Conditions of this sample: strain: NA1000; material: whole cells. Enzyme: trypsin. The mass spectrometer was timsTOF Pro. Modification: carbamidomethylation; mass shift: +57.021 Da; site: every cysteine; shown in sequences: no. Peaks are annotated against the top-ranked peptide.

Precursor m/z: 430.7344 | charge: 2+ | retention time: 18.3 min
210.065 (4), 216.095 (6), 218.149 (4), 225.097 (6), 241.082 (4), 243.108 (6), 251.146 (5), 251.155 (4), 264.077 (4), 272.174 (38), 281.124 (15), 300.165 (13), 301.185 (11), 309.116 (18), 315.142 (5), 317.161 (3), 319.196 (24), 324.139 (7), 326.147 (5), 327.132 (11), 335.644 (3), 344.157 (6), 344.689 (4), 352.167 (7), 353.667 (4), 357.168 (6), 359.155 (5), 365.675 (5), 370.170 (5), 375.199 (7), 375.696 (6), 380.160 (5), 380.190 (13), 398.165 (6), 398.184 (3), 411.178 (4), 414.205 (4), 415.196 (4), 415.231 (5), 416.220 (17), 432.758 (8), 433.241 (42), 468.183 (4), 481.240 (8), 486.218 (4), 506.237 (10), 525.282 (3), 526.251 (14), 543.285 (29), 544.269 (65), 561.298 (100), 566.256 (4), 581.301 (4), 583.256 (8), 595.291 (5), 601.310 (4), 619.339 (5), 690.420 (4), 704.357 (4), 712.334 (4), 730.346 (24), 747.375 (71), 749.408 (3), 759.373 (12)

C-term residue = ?
Lysine, K.

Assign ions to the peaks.
| m/z | ion |
|---|---|
| 218.149 | y2 |
| 319.196 | y3 |
| 433.241 | y4 |
| 561.298 | y5 |
| 747.375 | y6 |
| 301.185 | y3-H2O |
| 415.231 | y4-H2O |
| 543.285 | y5-H2O |
| 544.269 | y5-NH3 |
| 730.346 | y6-NH3 |
| 365.675 | y6-NH3(2+) |
| 272.174 | a2 |
| 216.095 | internal-NT |
| 243.108 | internal-QN |
| 315.142 | internal-WQ |
| 326.147 | internal-QNT-H2O |
| 344.157 | internal-QNT |

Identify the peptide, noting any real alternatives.
1. LWQNTAK: near certain

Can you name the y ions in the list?
y2, y3, y4, y5 and y6.

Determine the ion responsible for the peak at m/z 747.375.
Identity of m/z 747.375: y6 - the last 6 residues (WQNTAK), charge 1+.